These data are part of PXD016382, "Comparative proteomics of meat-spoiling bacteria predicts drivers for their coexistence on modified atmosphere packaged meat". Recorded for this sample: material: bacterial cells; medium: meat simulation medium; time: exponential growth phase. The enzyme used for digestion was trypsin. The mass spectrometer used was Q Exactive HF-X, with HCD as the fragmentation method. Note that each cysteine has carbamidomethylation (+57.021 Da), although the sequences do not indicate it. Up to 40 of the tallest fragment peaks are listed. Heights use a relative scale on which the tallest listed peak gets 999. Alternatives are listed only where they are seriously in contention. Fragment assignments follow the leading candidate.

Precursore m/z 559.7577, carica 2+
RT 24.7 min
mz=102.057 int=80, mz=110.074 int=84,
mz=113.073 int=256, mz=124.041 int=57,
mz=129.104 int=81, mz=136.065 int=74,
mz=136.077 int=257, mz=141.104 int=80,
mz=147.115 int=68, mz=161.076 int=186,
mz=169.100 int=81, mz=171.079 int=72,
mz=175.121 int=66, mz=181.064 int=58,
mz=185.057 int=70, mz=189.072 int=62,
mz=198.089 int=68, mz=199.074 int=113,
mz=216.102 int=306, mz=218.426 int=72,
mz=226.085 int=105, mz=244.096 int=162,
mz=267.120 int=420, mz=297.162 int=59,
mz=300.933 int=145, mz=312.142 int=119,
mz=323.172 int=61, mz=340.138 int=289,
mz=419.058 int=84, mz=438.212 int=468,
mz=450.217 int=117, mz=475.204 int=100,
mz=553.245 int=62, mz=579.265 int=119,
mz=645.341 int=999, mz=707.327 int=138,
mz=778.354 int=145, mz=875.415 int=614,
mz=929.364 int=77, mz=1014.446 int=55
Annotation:
875.42: y8
438.21: y8^2+
216.10: a2
244.10: b2
778.35: y7
707.33: y6
579.27: y5
450.22: y4
226.09: b2-18
102.06: imm. E
175.12: y1
297.16: internal PAQ
Top candidate: NEPAQEMGSR
Est. probability: 0.99
Runners-up: nothing close
Mods: none; Mass error: +16.6 ppm; Share of listed intensity explained: 36%; Cleavages seen: 6 of 9; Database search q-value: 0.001; Species: Brochothrix thermosphacta; Residues the ladder does not order: N1-E2, M7-S9